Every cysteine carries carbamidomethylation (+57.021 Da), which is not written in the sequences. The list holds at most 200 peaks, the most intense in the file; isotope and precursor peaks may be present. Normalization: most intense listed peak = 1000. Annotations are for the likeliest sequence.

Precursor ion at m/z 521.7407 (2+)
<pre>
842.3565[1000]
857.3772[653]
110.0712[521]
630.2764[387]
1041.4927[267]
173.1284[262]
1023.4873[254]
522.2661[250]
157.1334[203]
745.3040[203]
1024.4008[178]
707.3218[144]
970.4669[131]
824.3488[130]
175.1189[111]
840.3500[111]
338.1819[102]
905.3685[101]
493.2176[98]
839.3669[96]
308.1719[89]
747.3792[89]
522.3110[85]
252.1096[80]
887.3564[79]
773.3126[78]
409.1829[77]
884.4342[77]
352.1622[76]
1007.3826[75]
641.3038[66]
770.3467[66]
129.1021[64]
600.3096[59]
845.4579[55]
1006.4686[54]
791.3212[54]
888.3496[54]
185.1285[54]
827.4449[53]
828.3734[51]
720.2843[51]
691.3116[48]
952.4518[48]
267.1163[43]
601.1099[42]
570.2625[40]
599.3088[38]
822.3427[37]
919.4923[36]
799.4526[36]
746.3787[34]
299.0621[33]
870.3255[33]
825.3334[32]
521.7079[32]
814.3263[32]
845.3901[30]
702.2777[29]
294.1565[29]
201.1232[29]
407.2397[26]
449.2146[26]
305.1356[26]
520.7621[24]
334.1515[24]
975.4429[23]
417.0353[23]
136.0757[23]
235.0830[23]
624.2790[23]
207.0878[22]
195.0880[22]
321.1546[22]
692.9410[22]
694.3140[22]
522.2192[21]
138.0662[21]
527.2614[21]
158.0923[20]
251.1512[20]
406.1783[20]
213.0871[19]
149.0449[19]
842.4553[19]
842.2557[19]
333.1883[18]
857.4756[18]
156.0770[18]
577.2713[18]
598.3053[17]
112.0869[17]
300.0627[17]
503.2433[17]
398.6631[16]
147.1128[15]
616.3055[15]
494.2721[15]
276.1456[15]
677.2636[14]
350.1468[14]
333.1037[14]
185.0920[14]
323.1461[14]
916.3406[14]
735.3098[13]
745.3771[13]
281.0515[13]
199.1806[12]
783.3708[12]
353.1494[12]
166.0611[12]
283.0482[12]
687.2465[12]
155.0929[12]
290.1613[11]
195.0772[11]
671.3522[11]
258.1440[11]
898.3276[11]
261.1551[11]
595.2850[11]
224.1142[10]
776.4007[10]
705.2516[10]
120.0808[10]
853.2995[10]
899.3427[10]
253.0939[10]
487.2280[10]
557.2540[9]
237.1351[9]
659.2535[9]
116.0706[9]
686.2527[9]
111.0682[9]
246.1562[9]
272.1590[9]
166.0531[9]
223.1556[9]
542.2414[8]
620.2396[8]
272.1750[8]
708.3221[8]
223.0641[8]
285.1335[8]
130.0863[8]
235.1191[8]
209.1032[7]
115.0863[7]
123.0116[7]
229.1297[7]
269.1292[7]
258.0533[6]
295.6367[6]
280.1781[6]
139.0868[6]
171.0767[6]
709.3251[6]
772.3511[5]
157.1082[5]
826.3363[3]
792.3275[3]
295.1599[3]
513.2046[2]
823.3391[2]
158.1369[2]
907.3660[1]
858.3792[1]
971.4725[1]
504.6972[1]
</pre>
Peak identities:
imm. H: 110.07
imm. R-NH3: 112.09
y(1)-H2O: 157.11
y(1)-NH3: 158.09
a(2): 173.13
y(1): 175.12
b(2): 201.12
y(2)-NH3: 229.13
y(2): 246.16
y(3): 333.19
internal PDH: 350.15
y(4): 493.22
y(5): 630.28
y(6): 745.30
y(7)-H2O: 824.35
y(7)-NH3: 825.33
y(7)-NH3 M+1: 826.34
y(7): 842.36
Interpretation: SLPDHCSAR (confidence 99%)
Modified residues: only the fixed ones
Elemental formula: C41H67N15O15S
Precursor error: +0.6 ppm
Bond coverage: 7 of 8
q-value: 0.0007
Measured neutral mass: 1041.467 Da
Cleavage: one end was not made by the enzyme

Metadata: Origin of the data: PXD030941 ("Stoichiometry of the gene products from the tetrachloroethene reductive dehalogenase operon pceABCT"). Enzyme used for proteolysis: trypsin. Spectra were acquired on Orbitrap Exploris 480.